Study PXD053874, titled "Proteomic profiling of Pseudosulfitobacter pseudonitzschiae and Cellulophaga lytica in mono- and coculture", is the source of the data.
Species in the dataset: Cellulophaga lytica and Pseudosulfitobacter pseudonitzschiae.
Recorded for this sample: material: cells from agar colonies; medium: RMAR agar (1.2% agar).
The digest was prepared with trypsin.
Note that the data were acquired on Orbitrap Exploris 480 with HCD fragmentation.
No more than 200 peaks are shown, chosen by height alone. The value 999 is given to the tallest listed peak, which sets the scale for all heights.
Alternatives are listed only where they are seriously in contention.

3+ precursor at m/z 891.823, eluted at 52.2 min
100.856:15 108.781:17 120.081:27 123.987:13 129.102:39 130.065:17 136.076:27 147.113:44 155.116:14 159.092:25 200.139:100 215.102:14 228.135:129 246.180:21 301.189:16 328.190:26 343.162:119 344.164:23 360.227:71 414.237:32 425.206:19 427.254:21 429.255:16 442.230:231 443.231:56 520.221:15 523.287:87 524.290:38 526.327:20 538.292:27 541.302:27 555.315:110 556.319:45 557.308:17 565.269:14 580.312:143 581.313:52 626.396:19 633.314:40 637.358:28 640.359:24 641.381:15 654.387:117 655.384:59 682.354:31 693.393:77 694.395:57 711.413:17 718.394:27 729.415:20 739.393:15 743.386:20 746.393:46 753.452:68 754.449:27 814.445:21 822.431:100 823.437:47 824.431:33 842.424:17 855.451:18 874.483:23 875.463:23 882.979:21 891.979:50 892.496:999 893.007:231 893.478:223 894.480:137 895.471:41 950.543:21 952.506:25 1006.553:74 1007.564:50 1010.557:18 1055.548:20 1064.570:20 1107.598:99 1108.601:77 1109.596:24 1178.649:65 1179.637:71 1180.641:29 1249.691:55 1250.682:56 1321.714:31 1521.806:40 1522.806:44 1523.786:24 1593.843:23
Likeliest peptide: NIDVIVVGTGLAGGSAAATLAELGYNVK, 99%
Formula: C118H197N31O39
Monoisotopic mass: 2672.4385 Da
Matched intensity: 56%
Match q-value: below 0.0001
Organism: Cellulophaga lytica
Residues the ladder does not order: N1-I2, G8-A12, G13-A16
Explained peaks:
129.102 → y1-18
136.076 → immonium Y
147.113 → y1
200.139 → a2
215.102 → internal DV
228.135 → b2
246.180 → y2
328.190 → internal IDV
343.162 → b3
344.164 → b3 M+1
360.227 → y3
414.237 → a4
425.206 → b4-17
427.254 → internal DVIV
442.230 → b4
443.231 → b4 M+1
523.287 → y4
524.290 → y4 M+1
538.292 → b5-17
555.315 → b5
556.319 → b5 M+1
580.312 → y5
581.313 → y5 M+1
637.358 → b6-17
654.387 → b6
693.393 → y6
694.395 → y6 M+1
753.452 → b7
754.449 → b7 M+1
822.431 → y7
823.437 → y7 M+1
875.463 → y8-18
893.478 → y8
894.480 → y8 M+1
950.543 → b10-18
952.506 → y21-17(2+)
1006.553 → y9
1007.564 → y9 M+1
1010.557 → y22(2+)
1107.598 → y10
1108.601 → y10 M+1
1109.596 → y10 M+2
1178.649 → y11
1249.691 → y12
1521.806 → y16
1522.806 → y16 M+1